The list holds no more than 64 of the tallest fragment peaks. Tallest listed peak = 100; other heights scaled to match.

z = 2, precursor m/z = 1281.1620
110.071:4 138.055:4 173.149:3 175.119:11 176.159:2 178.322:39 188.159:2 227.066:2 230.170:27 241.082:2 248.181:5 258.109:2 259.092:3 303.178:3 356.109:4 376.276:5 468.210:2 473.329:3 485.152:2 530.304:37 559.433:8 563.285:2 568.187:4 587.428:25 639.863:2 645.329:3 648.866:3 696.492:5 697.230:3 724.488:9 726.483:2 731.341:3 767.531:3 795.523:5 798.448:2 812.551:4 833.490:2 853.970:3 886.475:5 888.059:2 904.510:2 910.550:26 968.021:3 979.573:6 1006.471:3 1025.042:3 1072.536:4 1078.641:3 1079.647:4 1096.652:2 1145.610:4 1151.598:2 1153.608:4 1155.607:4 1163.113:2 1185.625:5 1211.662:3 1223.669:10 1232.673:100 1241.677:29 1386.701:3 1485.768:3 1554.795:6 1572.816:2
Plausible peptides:
1. [+229.1629]-K[+229.1629]HADS[+79.9663]VAELGEQIDNLQR, probability 99%
PTMs: a TMT 6/10/11-plex tag on the N-terminus, a TMT 6/10/11-plex tag on K1 and phosphorylation on S5; Chemical formula: C100[13C]8H180N29[15N]2O38P; Precursor mass error: +1.6 ppm; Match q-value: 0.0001; Order not fixed by the main ion series: S5-E8, G10-E11, Q12-I13, N15-L16
Assigned peaks: [(530.30, "y4"), (230.17, "intact tag"), (910.55, "b4"), (587.43, "b1"), (175.12, "y1"), (724.49, "b2"), (559.43, "a1"), (979.57, "b5-H3PO4"), (1185.63, "y10"), (696.49, "a2"), (795.52, "b3"), (886.48, "y7"), (1072.54, "y9"), (110.07, "H immonium"), (1079.65, "b6-H3PO4 13C"), (767.53, "a3"), (1078.64, "b6-H3PO4"), (645.33, "y5"), (303.18, "y2")]

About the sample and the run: The sample is from Mus musculus. enzyme=trypsin. What were the spectra measured on? Orbitrap Fusion Lumos.